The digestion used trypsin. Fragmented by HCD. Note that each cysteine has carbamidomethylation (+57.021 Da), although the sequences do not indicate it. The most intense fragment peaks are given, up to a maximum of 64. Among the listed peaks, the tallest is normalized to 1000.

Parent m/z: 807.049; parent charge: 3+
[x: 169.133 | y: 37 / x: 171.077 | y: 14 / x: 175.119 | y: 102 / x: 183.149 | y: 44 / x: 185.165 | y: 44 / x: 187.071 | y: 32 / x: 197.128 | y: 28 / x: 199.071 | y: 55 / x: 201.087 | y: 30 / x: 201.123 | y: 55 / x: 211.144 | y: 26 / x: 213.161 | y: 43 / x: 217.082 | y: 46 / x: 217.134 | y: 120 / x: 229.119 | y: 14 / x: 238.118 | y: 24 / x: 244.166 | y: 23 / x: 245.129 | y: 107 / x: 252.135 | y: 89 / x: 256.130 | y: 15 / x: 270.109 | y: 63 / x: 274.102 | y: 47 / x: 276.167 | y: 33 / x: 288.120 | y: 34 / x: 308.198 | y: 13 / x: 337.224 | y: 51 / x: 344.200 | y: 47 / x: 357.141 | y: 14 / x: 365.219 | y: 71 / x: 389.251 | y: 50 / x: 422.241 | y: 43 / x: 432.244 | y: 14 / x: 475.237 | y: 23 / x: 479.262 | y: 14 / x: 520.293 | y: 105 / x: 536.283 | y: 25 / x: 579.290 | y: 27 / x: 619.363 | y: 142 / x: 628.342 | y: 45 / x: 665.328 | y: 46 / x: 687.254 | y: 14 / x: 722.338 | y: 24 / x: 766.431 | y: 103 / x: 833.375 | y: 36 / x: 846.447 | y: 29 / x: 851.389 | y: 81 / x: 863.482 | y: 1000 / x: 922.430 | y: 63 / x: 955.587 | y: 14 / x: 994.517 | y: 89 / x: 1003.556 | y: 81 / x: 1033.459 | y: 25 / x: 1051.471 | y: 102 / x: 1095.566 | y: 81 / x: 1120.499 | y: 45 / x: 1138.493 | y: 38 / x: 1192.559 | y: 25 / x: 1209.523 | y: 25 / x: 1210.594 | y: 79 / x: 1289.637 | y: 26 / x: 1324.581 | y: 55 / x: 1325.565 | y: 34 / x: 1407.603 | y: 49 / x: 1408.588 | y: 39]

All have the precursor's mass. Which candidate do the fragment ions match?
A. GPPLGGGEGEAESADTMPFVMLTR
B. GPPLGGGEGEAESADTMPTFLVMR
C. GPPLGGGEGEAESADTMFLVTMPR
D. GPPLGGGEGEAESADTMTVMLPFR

It's A: GPPLGGGEGEAESADTMPFVMLTR. Matched b and y ion counts: 23 for A, 20 for B, 19 for C and 19 for D.

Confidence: 99%
Annotated peaks: y1+ at 175.119, int PL-CO at 183.149, int GE at 187.071, int ES-H2O at 199.071, int EA at 201.087, int PL at 211.144, int ES at 217.082, int PF-CO at 217.134, int PF at 245.129, b3+ at 252.135, int AES-H2O at 270.109, int SAD at 274.102, y2+ at 276.167, int AES at 288.120, int PPL at 308.198, a4+ at 337.224, int PFV at 344.200, b4+ at 365.219, y3+ at 389.251, b5+ at 422.241, y7++ at 432.244, int MPFV at 475.237, b6+ at 479.262, y4+ at 520.293, b7+ at 536.283, y5+ at 619.363, b8+ at 665.328, b9+ at 722.338, y6+ at 766.431, b10-H2O+ at 833.375, y7-NH3+ at 846.447, b10+ at 851.389, y7+ at 863.482, b11+ at 922.430, y8+ at 994.517, b12-H2O+ at 1033.459, b12+ at 1051.471, y9+ at 1095.566, b13-H2O+ at 1120.499, b13+ at 1138.493, y10+ at 1210.594, b15+ at 1324.581, b16-H2O+ at 1407.603